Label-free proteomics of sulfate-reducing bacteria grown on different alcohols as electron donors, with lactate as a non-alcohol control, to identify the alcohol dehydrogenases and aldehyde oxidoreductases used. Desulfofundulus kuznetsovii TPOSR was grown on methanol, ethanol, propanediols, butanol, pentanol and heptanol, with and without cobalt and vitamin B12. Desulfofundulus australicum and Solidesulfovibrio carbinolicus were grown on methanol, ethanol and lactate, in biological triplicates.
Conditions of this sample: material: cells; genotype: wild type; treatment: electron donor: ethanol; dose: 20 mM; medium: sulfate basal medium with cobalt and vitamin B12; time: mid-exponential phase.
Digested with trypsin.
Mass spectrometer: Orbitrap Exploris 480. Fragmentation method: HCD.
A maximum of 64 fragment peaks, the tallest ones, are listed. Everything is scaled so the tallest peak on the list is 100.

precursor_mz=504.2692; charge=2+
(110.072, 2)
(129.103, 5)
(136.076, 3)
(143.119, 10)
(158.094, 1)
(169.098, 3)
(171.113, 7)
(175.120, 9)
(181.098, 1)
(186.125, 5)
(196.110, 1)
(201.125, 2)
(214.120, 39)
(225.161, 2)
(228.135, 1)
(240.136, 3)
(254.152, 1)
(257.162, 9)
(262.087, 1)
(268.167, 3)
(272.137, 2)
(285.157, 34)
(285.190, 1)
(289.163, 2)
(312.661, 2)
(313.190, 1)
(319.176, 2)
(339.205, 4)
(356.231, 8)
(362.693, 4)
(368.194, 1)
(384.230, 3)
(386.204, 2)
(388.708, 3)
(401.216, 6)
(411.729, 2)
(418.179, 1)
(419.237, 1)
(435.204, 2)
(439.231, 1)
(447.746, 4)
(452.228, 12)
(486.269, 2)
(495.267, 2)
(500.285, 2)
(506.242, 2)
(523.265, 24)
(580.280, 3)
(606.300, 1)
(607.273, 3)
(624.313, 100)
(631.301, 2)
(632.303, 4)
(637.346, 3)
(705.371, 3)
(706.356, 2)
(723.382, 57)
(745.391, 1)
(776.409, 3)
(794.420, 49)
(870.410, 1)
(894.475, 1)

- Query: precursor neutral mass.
  A neutral mass of 1006.524 Da follows from (m/z − 1.00728) × 2.

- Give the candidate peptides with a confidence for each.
  1. GGVAVTAYNR | 0.99

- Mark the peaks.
  m/z 136.076: imm Y
m/z 143.119: VA-28 internal
m/z 158.094: y1-17
m/z 171.113: VA internal
m/z 175.120: y1
m/z 186.125: a3
m/z 196.110: b3-18
m/z 201.125: VT internal
m/z 214.120: b3
m/z 228.135: GVA internal
m/z 257.162: a4
m/z 272.137: y2-17
m/z 285.157: b4
m/z 289.163: y2
m/z 312.661: y5(2+)
m/z 356.231: a5
m/z 384.230: b5
m/z 388.708: y7-18(2+)
m/z 435.204: y3-17
m/z 452.228: y3
m/z 495.267: parent-18(2+)
m/z 506.242: y4-17
m/z 523.265: y4
m/z 606.300: y5-18
m/z 624.313: y5
m/z 705.371: y6-18
m/z 706.356: y6-17
m/z 723.382: y6
m/z 776.409: y7-18
m/z 794.420: y7